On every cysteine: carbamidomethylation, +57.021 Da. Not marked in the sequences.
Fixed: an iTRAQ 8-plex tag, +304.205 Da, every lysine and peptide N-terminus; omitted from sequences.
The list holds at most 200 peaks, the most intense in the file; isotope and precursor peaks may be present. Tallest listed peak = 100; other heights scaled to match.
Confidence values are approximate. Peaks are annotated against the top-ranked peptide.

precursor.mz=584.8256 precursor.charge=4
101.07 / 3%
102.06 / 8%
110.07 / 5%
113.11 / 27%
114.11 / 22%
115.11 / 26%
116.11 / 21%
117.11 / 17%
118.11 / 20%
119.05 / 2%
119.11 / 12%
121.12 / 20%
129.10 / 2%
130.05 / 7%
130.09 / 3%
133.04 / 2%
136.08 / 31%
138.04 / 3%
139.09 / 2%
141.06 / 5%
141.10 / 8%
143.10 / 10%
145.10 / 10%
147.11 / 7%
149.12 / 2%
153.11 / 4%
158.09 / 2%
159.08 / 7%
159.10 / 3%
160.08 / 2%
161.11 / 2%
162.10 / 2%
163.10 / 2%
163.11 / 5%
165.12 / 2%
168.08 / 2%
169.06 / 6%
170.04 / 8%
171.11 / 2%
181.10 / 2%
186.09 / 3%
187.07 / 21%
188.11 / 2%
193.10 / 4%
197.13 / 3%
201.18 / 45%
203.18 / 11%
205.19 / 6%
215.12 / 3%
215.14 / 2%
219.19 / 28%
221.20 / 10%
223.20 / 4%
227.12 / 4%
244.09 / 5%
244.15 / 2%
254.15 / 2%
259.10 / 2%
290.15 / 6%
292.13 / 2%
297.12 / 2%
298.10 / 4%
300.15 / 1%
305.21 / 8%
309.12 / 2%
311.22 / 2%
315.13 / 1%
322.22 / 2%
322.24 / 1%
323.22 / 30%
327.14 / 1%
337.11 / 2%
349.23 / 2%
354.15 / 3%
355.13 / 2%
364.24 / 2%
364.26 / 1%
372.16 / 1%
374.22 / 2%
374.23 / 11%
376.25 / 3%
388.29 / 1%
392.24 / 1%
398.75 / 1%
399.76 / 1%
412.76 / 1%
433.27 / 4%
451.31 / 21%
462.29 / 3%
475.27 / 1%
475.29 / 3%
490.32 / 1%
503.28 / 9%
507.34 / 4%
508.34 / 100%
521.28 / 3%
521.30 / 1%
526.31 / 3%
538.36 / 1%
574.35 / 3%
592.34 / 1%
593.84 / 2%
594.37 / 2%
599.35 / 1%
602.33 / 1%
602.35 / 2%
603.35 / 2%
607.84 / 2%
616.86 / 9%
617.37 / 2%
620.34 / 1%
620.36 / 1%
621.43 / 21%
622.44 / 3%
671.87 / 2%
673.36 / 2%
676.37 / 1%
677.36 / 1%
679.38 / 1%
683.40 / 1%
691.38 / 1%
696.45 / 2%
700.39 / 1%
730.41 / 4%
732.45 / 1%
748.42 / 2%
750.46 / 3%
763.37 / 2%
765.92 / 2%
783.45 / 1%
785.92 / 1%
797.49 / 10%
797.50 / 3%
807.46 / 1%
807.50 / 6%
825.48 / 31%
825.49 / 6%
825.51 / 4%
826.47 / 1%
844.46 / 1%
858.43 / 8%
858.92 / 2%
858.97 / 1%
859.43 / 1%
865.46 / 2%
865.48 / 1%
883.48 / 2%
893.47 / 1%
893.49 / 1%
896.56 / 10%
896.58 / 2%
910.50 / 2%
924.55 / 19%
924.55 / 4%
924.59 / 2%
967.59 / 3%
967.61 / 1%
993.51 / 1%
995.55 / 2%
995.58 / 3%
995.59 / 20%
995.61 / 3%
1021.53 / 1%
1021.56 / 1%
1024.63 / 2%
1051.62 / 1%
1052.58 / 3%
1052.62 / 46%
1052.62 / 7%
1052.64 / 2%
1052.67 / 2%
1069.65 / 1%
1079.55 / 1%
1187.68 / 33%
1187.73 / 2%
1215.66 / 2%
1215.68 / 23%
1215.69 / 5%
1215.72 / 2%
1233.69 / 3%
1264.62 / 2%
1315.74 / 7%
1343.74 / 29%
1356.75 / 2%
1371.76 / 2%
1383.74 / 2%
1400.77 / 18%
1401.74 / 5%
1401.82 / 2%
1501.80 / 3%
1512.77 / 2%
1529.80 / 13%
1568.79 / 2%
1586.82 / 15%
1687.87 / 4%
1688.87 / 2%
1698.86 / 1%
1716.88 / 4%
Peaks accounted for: 102.06 imm. E, 113.11 tag reporter, 114.11 tag reporter, 115.11 tag reporter, 116.11 tag reporter, 117.11 tag reporter, 118.11 tag reporter, 119.11 tag reporter, 121.12 tag reporter, 133.04 imm. C(cam), 305.21 cleaved tag, 311.22 y3++, 451.31 y1+, 621.43 y3+, 732.45 y4-H2O+, 750.46 y4+, 807.50 y5+, 858.43 b9++, 967.59 a3+, 995.59 b3+, 1501.80 a7+, 1512.77 b7-NH3+, 1529.80 b7+, 1568.79 b8-H2O+, 1586.82 b8+, 1698.86 b9-NH3+
Rank 1: KEECRAM(ox)GEAVK, 90%
Formula: C77[13C]21H170N27[15N]3O30S2
Calculated mass: 2335.2756 Da
Backbone bonds with an ion: 5 of 11
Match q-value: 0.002
Protein: Terpene cyclase/mutase family member (Ahy_B05g074555, A0A444YZ80)
Position in protein: 68-79
Species: Arachis hypogaea
Precursor neutral mass: 2335.273 Da
Residues whose order the peaks leave open: K1-E3, C4-M7, A10-V11

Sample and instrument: This one is from Arachis hypogaea. Sample conditions: run type: fraction series; material: shell; extract: high-pH reversed-phase peptide fraction; itraq channels: mixed treatment conditions. Cleavage enzyme: trypsin. For these measurements the instrument was TripleTOF 5600.